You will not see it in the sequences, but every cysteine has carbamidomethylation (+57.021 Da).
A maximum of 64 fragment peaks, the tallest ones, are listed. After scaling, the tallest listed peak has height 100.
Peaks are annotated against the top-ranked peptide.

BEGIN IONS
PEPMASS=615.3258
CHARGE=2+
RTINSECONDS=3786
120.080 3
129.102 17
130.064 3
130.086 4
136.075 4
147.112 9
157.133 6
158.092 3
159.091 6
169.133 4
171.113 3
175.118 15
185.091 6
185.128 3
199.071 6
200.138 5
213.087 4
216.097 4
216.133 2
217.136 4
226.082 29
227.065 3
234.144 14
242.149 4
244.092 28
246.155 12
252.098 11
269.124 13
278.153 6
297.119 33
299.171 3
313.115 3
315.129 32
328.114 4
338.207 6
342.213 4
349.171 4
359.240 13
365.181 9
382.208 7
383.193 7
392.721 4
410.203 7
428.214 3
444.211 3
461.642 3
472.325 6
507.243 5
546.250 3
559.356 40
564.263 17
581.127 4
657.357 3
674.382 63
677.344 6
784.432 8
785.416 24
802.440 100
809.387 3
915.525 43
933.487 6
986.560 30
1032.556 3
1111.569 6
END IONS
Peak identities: 157.133 is AL-CO internal | 158.092 is y1-NH3 | 175.118 is y1 | 185.128 is AL internal | 216.097 is a2 | 226.082 is b2-H2O | 227.065 is b2-NH3 | 242.149 is LQ internal | 244.092 is b2 | 246.155 is y2 | 297.119 is b3-H2O | 299.171 is NAL internal | 315.129 is b3 | 342.213 is y3-NH3 | 359.240 is y3 | 392.721 is y7-H2O++ | 410.203 is b4-H2O | 428.214 is b4 | 444.211 is LQDS internal | 472.325 is y4 | 559.356 is y5 | 657.357 is y6-NH3 | 674.382 is y6 | 784.432 is y7-H2O | 785.416 is y7-NH3 | 802.440 is y7 | 915.525 is y8 | 986.560 is y9
Top candidate: ENALQDSILAR (prob. 0.99)
Modified residues: none; Formula: C51H88N16O19; Monoisotopic mass: 1228.6412 Da; Backbone bonds with an ion: 9 of 10; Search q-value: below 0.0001; Residues the ladder does not order: E1-N2

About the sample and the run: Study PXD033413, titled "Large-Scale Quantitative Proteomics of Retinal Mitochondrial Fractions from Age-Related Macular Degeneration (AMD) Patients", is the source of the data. Biological source: Homo sapiens. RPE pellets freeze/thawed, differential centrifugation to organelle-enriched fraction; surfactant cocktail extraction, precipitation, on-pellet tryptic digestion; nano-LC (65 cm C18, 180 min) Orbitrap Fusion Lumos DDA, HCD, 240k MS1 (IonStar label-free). Sample conditions: material: retinal pigment epithelium, organelle-enriched fraction; clinical group: no AMD (Minnesota Grading System stage 1). Proteins were subjected to digestion with trypsin. Instrument used: Orbitrap Fusion Lumos.